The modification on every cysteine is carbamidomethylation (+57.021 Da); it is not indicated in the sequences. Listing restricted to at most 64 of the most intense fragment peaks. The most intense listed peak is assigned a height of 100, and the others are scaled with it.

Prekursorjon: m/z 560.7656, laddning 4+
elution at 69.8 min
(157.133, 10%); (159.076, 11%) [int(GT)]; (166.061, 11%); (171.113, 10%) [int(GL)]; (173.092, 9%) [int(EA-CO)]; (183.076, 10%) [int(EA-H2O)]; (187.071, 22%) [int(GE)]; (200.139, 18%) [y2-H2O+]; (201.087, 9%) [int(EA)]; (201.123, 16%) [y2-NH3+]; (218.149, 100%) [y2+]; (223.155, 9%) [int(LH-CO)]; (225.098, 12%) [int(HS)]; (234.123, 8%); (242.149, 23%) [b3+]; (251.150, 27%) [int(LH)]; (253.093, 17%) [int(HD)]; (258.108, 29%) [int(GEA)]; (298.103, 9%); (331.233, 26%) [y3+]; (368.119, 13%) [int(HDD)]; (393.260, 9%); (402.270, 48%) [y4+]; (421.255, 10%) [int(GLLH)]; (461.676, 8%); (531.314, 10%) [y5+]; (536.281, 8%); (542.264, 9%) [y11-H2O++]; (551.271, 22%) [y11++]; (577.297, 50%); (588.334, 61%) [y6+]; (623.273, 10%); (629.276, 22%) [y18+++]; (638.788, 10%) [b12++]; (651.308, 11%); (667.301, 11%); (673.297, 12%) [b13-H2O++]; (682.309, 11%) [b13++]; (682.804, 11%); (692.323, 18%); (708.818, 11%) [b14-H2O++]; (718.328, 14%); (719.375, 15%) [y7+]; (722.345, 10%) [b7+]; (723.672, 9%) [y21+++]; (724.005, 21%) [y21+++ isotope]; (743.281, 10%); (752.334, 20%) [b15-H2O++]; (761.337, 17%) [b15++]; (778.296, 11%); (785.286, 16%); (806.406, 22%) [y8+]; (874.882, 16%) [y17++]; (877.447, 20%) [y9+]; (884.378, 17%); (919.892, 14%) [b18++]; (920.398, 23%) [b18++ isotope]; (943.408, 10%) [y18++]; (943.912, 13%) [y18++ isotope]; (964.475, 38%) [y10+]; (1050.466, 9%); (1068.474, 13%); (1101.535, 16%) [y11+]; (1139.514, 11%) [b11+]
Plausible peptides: {"AGLLHDDCGTVHSASMGEAIAK": "firm, 99%"}
Modified residues: only the fixed ones
Calculated mass: 2239.0362 Da
Explained intensity: 77%
Bonds covered: 15 of 21
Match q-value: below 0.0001
Source protein: Dihydroxy-acid dehydratase (ilvD, Q5LN98)
Protein positions: 343-364
Organism: Ruegeria pomeroyi
Observed mass: 2239.033 Da

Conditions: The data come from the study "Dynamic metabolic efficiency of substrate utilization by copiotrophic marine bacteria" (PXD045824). The study's record names Alteromonas macleodii and Ruegeria pomeroyi DSS-3. Recorded for this sample: strain: DSS-3; material: cells; medium: acetate. The sample was digested using trypsin. Acquisition instrument: Orbitrap Fusion.